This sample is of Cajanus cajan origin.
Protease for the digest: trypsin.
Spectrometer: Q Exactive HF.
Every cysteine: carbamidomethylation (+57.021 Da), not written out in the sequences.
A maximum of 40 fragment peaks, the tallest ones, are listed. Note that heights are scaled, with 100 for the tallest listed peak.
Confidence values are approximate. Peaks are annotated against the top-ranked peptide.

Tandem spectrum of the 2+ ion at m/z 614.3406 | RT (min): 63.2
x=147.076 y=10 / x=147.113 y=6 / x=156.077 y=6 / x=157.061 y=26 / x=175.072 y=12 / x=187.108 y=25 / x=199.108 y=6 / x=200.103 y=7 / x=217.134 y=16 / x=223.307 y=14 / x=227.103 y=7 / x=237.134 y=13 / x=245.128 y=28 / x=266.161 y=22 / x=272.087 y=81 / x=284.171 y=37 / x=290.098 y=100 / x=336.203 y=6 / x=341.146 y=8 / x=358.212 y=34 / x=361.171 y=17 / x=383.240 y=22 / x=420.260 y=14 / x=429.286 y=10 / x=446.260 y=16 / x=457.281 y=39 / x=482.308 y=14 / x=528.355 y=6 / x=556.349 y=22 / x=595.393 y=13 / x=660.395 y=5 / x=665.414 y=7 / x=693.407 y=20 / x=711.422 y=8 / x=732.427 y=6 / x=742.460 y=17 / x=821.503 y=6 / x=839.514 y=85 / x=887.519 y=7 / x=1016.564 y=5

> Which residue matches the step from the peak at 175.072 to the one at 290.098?
The match is aspartate (D): gap 115.026, residue mass 115.027.

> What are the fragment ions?
* 290.098 = b3
* 839.514 = y7
* 272.087 = b3-H2O
* 457.281 = int. VPFI
* 284.171 = y2
* 358.212 = int. PFI
* 245.128 = int. PF
* 157.061 = b2-H2O
* 266.161 = y2-H2O
* 383.240 = y3
* 556.349 = int. PFIVV
* 693.407 = int. PFIVVH
* 742.460 = y6
* 217.134 = int. PF-CO
* 482.308 = y4
* 420.260 = y7^2
* 595.393 = y5
* 237.134 = int. VH
* 175.072 = b2
* 147.076 = a2
* 147.113 = y1
* 336.203 = int. VVH

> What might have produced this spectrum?
SSDVPFIVVHK
Assignment confidence: almost certain, 99%
Runners-up: none found